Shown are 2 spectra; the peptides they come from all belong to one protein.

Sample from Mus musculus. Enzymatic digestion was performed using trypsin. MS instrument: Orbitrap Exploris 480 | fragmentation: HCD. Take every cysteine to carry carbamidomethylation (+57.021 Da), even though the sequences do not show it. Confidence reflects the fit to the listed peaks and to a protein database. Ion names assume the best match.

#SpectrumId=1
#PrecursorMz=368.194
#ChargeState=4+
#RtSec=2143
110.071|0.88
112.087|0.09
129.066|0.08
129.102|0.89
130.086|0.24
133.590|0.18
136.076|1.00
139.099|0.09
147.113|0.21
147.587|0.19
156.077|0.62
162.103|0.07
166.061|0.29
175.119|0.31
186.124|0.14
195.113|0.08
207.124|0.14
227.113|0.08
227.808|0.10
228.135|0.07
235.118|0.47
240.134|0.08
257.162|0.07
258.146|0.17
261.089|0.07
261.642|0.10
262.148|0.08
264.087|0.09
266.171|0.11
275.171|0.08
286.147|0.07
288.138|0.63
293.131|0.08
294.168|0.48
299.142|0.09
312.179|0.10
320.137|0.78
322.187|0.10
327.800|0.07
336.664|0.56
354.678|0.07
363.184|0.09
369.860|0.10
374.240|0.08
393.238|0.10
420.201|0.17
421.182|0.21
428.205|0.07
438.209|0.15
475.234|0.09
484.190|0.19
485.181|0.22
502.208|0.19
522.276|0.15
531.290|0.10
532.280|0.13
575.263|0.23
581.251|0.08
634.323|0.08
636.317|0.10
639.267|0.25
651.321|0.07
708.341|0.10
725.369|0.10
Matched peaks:
y(1)	147.113
y(2)	275.171
y(3)	374.240
y(5)	634.323
b(2)	294.168
b(2)^2	147.587
b(3)	393.238
b(4)	522.276
b(4)^2	261.642
b(5)	651.321
b(6)	708.341
b(6)^2	354.678
y(1)-H2O	129.102
y(1)-NH3	130.086
y(2)-H2O	257.162
y(2)-NH3	258.146
b(8)-H2O^2	475.234
a(2)	266.171
imm H	110.071
imm R-NH3	112.087
Rank 1: RHVEEGKMEVQK (0.99)

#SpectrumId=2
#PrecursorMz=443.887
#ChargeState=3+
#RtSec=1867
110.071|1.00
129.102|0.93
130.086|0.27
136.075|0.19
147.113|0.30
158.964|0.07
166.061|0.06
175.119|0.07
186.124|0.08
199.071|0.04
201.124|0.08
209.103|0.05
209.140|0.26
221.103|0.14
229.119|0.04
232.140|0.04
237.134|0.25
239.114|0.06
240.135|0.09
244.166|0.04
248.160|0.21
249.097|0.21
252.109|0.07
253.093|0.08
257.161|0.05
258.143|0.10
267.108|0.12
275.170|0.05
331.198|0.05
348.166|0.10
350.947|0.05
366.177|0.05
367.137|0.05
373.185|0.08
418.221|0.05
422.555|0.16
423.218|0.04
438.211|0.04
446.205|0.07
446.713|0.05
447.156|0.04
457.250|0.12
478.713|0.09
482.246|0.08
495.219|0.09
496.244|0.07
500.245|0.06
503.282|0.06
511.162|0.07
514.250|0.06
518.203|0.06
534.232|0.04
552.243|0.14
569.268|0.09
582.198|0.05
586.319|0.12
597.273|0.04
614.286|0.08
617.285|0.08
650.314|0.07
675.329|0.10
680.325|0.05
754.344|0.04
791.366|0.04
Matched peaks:
y(1)	147.113
y(2)	275.170
y(4)	503.282
y(5)	650.314
y(7)^2	418.221
b(2)	237.134
b(3)	366.177
b(4)	495.219
b(5)	552.243
b(8)^2	478.713
y(1)-H2O	129.102
y(1)-NH3	130.086
y(2)-H2O	257.161
y(2)-NH3	258.143
y(5)-CH4SO	586.319
b(3)-H2O	348.166
b(5)-H2O	534.232
a(2)	209.140
precursor-CH4SO^3	422.555
precursor-NH3^3	438.211
imm H	110.071
Rank 1: HVEEGKM(+15.99)EVQK (0.99)

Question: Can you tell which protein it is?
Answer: Sorting nexin-18 (Snx18, Q91ZR2).

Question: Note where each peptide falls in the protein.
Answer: RHVEEGKMEVQK (541-552), HVEEGKMEVQK (542-552).

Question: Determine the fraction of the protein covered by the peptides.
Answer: They cover 2% of the protein, 12 of its 614 residues.